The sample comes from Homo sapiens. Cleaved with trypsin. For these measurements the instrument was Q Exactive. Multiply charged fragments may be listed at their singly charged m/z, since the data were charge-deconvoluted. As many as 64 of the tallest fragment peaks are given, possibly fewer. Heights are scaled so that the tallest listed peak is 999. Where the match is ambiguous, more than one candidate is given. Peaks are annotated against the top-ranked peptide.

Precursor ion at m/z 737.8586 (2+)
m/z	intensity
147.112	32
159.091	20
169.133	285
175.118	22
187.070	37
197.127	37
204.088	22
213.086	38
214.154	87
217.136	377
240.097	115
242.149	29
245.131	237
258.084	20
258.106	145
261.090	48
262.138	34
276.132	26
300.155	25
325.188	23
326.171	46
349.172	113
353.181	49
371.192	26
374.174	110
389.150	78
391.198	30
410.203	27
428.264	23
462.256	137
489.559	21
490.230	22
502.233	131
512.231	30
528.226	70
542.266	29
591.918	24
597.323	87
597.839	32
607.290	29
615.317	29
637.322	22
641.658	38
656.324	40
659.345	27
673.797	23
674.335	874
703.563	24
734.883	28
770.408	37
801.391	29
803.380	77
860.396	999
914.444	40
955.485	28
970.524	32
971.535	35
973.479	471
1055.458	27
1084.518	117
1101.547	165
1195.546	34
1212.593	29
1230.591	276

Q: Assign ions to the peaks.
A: y1 = 147.11, int GE = 187.07, int PD = 213.09, int QL-CO = 214.15, a2 = 217.14, int EQ-H2O = 240.10, int QL = 242.15, b2 = 245.13, int EQ = 258.11, int ME = 261.09, y2 = 262.14, int LGE = 300.16, int PDL = 326.17, y3 = 349.17, int EQL-H2O = 353.18, int EQL = 371.19, b3 = 374.17, int MEQ = 389.15, y4 = 462.26, b4 = 502.23, int PDLSD = 528.23, y10-H2O²⁺ = 542.27, y11-NH3²⁺ = 607.29, b5 = 615.32, y6-H2O = 656.32, y6 = 674.34, b7 = 801.39, y7 = 803.38, y8 = 860.40, y9-H2O = 955.49, y9 = 973.48, y10-NH3 = 1084.52, y10 = 1101.55, b11-H2O = 1195.55, y11-H2O = 1212.59, y11 = 1230.59

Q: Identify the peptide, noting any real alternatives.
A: LMEQLGEPDLSDK
Certainty: very high

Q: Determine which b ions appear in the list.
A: b2, b3, b4, b5 and b7.

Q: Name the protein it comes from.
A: Acetyl-CoA carboxylase 2 (ACACB, O00763), residues 2258 to 2270.